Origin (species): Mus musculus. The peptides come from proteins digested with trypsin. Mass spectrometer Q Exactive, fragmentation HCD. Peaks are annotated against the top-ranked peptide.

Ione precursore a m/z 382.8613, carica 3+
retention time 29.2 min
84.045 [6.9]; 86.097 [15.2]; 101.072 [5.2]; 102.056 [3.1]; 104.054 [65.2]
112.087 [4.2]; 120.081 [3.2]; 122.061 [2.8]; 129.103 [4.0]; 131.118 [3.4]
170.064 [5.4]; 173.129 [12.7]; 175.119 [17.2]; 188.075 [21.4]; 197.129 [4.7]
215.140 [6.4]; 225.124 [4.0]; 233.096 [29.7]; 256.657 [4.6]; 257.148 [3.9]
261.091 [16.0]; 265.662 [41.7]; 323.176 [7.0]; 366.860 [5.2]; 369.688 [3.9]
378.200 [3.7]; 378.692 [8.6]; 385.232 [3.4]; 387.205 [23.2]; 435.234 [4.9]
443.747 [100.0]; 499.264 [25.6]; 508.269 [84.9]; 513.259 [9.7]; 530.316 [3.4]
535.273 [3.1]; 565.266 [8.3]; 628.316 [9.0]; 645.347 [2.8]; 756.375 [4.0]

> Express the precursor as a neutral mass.
1145.562 Da. Working: subtract the proton mass 1.00728 from the m/z, then multiply by 3.

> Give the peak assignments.
84.045 E-18 immonium | 86.097 L/I immonium | 101.072 Q immonium | 102.056 E immonium | 104.054 M immonium | 112.087 R-17 immonium | 175.119 y1 | 233.096 a2 | 257.148 y4-17^2 | 261.091 b2 | 265.662 y4^2 | 323.176 y5^2 | 378.200 y6-18^2 | 378.692 y6-17^2 | 385.232 y3-17 | 387.205 y6^2 | 435.234 y7-17^2 | 443.747 y7^2 | 499.264 y8-18^2 | 508.269 y8^2 | 530.316 y4 | 628.316 y5-17 | 645.347 y5 | 756.375 y6-17

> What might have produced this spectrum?
MELQDQARR 99%